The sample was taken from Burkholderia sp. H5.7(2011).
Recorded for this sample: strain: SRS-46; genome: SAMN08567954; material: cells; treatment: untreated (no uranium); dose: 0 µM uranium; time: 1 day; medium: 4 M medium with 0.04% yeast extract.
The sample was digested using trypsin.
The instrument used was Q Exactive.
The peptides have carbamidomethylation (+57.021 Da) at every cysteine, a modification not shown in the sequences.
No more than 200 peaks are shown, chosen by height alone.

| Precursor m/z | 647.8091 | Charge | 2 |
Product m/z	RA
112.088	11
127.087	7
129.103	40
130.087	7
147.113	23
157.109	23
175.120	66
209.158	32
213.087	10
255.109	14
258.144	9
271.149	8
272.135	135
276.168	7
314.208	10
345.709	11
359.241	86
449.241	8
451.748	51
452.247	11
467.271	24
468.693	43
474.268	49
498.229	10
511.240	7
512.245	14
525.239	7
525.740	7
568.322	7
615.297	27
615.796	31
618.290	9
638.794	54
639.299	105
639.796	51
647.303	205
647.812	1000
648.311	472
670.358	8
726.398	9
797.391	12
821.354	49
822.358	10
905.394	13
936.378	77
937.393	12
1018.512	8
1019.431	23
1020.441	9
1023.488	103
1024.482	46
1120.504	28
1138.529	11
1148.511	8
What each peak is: 175.120 is y1, 359.241 is y3, 474.268 is y4, 797.391 is y7, 1023.488 is y9, 512.245 is y9++, 1138.529 is y10, 272.135 is b2, 498.229 is b4, 821.354 is b7, 936.378 is b8, 468.693 is b8++, 525.239 is b9++, 1120.504 is b10, 157.109 is y1-H2O, 255.109 is b2-NH3, 639.299 is p-NH3++, 647.812 is p++, 213.087 is int. DP, 112.088 is immonium R-NH3, 525.740 is b9++ 13C, 639.796 is p-NH3++ 13C, 648.311 is p++ 13C, 822.358 is b7 13C
Call: RDPEHADDIAR - 99%
Modified residues: none; Chemical formula: C52H83N19O20; Intensity explained: 77%; Bonds covered: 7 of 10